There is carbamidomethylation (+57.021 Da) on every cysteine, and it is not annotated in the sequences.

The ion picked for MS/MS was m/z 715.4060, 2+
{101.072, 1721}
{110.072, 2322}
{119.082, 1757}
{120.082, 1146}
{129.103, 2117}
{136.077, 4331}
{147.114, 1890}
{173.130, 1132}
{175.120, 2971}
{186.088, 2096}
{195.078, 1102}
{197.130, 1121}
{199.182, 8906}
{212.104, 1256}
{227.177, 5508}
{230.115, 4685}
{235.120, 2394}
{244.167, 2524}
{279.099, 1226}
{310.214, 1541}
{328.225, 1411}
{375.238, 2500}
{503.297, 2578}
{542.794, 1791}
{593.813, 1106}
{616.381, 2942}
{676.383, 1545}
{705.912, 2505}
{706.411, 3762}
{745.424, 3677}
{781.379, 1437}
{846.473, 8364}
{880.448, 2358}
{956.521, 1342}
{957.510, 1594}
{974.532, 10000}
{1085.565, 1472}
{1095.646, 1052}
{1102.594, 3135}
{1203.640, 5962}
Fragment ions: 175.120 [y_1], 375.238 [y_3], 503.297 [y_4], 616.381 [y_5], 745.424 [y_6], 846.473 [y_7], 974.532 [y_8], 1102.594 [y_9], 1203.640 [y_10], 227.177 [b_2], 328.225 [b_3], 956.521 [y_8-H2O], 957.510 [y_8-NH3], 1085.565 [y_9-NH3], 542.794 [y_9-H2O^2], 593.813 [y_10-NH3^2], 310.214 [b_3-H2O], 199.182 [a_2], 212.104 [internal TQ-H2O], 230.115 [internal TQ], 101.072 [imm Q]
Candidate: LLTQQTELQSLR (confidence 99%)
PTMs: none; Share of listed intensity explained: 66%; Measured neutral mass: 1428.797 Da

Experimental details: The sample derives from Homo sapiens. The sample: material: saliva; clinical group: healthy. Fragmentation used: HCD.